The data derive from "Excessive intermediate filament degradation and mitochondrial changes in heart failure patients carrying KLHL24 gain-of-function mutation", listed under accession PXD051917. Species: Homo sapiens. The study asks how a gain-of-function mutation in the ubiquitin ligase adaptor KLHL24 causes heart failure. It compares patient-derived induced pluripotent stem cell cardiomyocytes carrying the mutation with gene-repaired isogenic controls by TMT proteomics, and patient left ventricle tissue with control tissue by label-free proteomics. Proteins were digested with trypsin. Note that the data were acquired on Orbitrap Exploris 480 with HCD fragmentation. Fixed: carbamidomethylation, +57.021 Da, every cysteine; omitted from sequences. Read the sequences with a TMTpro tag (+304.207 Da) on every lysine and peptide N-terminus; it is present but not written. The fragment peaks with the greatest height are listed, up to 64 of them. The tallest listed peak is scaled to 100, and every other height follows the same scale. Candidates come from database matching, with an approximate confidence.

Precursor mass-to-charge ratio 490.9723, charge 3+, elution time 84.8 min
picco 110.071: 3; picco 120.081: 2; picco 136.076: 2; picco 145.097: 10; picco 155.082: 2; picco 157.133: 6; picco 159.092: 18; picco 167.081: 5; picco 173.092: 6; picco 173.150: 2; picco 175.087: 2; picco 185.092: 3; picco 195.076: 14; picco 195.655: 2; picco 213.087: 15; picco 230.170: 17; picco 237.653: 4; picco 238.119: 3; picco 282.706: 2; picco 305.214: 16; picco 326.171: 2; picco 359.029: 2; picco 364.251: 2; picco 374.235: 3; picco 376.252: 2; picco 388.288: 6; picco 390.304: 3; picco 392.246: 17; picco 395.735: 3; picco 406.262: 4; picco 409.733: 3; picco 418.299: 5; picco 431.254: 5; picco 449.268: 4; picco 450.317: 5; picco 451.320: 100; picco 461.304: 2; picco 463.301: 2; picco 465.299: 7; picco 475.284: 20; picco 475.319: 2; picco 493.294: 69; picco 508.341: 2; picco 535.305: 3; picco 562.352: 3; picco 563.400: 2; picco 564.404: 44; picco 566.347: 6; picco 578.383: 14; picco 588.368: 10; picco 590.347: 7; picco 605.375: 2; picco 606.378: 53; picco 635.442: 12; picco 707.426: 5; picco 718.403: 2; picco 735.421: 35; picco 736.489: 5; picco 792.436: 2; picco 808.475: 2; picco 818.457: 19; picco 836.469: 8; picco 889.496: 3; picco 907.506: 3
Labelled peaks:
  451.320 y1
  564.404 y2
  282.706 y2^2+
  635.442 y3
  736.489 y4
  392.246 b1
  493.294 b2
  606.378 b3
  735.421 b4
  836.469 b5
  907.506 b6
  475.284 b2-18
  588.368 b3-18
  818.457 b5-18
  889.496 b6-18
  364.251 a1
  465.299 a2
  578.383 a3
  707.426 a4
  808.475 a5
  145.097 int. TA-28
  155.082 int. TA-18
  173.092 int. TA
  305.214 cleaved tag
Putative IDs: {"STIETALK": 0.99}
Modifications: only the fixed ones
Mass error: +0.0 ppm
Bond coverage: 7 of 7
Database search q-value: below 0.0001
Taxon: Homo sapiens
Observed mass: 1469.895 Da
Residues the ladder does not order: none